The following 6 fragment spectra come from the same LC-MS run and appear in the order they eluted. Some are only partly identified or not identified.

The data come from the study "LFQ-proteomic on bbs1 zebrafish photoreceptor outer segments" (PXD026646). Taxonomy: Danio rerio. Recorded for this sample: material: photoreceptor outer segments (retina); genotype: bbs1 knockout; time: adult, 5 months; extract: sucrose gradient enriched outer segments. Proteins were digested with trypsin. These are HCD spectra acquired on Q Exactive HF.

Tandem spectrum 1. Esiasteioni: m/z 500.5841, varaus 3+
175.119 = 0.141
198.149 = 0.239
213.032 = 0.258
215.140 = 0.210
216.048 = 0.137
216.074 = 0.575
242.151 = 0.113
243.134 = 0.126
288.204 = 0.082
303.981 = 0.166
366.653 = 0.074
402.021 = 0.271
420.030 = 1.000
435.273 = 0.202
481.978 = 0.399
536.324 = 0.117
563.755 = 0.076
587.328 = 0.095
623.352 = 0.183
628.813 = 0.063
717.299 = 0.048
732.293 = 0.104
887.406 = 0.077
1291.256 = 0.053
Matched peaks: 175.119 [y1], 215.140 [a2], 243.134 [b2], 563.755 [y9-NH3^2], 628.813 [y10^2], 717.299 [y5], 887.406 [y7]
Proposed peptide: IELQQAVEHM[Oxidation]ER as its M+1 isotope - 75%

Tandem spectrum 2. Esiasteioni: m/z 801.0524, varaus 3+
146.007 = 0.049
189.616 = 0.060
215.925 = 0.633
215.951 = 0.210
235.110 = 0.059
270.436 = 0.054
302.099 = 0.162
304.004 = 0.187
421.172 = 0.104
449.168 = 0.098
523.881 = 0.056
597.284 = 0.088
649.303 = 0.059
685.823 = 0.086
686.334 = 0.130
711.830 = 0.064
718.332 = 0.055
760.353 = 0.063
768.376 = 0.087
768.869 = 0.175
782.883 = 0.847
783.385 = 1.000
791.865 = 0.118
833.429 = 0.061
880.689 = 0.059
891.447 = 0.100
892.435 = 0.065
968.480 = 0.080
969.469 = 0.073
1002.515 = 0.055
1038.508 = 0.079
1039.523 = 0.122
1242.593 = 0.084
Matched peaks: 302.099 [b3], 421.172 [a4], 449.168 [b4], 597.284 [int PPLSSD], 685.823 [y13^2], 782.883 [y15^2], 783.385 [y15^2 isotope], 968.480 [y9]
Proposed peptide: ADDFISSVPPLSSDPVNEAHSSK as its M+2 isotope - 60%

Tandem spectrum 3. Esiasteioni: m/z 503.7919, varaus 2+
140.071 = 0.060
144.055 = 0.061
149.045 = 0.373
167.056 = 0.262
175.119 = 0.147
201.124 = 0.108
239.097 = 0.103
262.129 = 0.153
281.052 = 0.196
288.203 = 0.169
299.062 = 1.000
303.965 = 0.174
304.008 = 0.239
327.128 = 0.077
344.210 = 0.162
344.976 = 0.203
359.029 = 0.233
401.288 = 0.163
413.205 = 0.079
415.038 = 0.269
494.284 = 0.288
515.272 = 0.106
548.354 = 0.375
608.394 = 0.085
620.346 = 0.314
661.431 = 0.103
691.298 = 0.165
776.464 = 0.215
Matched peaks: 175.119 [y1], 288.203 [y2], 327.128 [b3-H2O], 401.288 [y3], 494.284 [precursor-H2O^2], 548.354 [y4], 661.431 [y5], 776.464 [y6]
Proposed peptide: QTDIFIIR as its M+1 isotope - 99%
PTMs: none
Matched intensity: 26%
Backbone bonds with an ion: 6 of 7

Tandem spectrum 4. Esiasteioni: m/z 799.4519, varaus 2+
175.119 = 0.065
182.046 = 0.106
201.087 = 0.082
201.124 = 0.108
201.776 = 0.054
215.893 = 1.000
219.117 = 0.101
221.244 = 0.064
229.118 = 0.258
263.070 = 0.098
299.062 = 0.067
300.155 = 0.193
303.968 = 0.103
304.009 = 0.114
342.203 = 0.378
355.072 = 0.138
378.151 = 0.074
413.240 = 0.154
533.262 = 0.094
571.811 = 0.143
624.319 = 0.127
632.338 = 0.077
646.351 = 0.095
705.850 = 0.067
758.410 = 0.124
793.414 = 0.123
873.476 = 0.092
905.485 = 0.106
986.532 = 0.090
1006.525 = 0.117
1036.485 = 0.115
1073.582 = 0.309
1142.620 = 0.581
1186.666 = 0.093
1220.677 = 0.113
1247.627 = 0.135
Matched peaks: 175.119 [y1], 201.124 [a2], 229.118 [b2], 342.203 [b3], 533.262 [y5], 571.811 [y12^2], 632.338 [y6], 1142.620 [y12]
Proposed peptide: DLILPGGSVIVSPSSR as its M+1 isotope - 90%
PTMs: none
Matched intensity: 30%
Backbone bonds with an ion: 6 of 15

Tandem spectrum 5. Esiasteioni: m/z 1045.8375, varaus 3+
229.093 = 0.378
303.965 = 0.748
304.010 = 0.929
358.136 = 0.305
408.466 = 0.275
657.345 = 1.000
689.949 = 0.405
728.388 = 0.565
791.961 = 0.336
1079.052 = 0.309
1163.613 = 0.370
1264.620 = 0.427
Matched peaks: 229.093 [b2], 358.136 [b3], 657.345 [y5], 728.388 [y6], 1163.613 [y23^2]
Proposed peptide: NNEYSSNGLAVDVGC[Carbamidomethyl]GSGQGTLLLAPHFTR as its M+1 isotope - 55%

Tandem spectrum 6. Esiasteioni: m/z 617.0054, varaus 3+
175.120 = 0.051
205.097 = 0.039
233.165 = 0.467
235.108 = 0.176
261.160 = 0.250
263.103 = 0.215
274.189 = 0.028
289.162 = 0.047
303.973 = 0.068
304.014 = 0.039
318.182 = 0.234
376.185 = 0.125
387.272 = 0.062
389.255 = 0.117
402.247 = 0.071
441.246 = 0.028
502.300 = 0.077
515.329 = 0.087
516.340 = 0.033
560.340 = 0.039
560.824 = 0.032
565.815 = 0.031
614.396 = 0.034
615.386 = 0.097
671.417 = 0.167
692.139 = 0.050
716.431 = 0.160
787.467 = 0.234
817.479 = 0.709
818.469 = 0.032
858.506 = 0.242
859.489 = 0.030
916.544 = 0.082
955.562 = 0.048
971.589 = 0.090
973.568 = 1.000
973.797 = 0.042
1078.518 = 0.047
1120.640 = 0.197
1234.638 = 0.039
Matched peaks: 175.120 [y1], 289.162 [y3], 402.247 [y4], 515.329 [y5], 614.396 [y6], 671.417 [y7], 1078.518 [b9]
Proposed peptide: EQVLHDLENVGVILGGR as its M+1 isotope - 90%
PTMs: none
Matched intensity: 9%
Backbone bonds with an ion: 7 of 16